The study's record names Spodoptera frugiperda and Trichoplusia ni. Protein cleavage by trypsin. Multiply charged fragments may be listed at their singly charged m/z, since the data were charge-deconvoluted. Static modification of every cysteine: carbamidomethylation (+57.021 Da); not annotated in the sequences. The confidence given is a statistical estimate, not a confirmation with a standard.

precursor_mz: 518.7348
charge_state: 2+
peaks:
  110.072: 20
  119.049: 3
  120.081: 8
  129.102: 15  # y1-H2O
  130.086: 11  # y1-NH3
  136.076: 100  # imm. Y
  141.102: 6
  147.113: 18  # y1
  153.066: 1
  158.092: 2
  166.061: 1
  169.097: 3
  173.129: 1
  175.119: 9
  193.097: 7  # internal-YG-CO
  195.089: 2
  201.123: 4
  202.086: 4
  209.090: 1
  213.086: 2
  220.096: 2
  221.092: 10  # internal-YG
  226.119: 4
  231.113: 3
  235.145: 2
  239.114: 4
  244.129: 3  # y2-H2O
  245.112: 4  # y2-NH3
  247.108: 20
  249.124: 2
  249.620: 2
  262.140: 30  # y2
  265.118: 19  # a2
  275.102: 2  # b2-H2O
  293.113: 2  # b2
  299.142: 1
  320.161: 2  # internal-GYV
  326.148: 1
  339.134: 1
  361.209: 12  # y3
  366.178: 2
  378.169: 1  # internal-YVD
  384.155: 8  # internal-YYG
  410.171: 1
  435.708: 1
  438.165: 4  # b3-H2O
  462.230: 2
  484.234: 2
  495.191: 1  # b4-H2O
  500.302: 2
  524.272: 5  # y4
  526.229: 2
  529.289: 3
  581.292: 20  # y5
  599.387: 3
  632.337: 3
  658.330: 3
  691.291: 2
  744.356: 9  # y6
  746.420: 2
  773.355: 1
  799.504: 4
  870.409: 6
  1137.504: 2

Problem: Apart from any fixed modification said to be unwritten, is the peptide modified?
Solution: No, nothing to report.

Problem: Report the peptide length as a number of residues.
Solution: Length: 8 residues.

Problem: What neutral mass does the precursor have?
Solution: A neutral mass of 1035.455 Da follows from (m/z − 1.00728) × 2.

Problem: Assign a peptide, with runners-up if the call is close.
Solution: EYYGYVDK 0.99

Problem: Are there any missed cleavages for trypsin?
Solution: No missed cleavages.